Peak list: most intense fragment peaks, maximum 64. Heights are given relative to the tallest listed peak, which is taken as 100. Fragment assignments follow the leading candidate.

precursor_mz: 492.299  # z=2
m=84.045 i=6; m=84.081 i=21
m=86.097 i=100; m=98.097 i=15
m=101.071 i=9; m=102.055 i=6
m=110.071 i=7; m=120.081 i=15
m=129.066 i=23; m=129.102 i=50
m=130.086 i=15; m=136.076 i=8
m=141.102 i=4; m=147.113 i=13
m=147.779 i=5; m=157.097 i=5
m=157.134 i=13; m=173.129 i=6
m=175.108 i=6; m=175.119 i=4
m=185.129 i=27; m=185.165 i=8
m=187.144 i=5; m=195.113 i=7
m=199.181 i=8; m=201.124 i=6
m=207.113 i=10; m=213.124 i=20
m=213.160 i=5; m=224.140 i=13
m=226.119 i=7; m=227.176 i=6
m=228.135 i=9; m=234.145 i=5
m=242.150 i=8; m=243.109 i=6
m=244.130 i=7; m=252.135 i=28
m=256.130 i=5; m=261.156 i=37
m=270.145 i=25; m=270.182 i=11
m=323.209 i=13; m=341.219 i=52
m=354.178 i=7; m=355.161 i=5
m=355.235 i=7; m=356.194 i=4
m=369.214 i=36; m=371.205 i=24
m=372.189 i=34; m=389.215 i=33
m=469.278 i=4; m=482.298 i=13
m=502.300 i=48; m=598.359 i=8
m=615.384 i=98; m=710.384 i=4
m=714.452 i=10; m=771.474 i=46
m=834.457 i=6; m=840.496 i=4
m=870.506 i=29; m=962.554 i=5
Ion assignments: Imm-Q-NH3 (84.045); Imm-K-NH3 (84.081); Imm-L/I (86.097); Imm-Q (101.071); a1+ (129.066); y1-H2O+ (129.102); y1-NH3+ (130.086); y1+ (147.113); a2+ (242.150); y2-NH3+ (244.130); b2-H2O+ (252.135); y2+ (261.156); b2+ (270.145); internal VIQ (341.219); a3+ (355.235); internal IQN (356.194); y3-H2O+ (371.205); y3-NH3+ (372.189); y3+ (389.215); b4+ (482.298); y4+ (502.300); y6+ (714.452)
Peptide candidates:
#1 [+42.0106]-NILVIQNK (50%)
#2 [+42.0106]-NILVQINK (10%)
#3 [+42.0106]-NIVLQINK (10%)

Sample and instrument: The sample analysed here came from Borreliella burgdorferi. Sample details: run type: fraction series; strain: B31-5A4; extract: total proteome, high pH reversed-phase fractionation; fraction: fraction 9.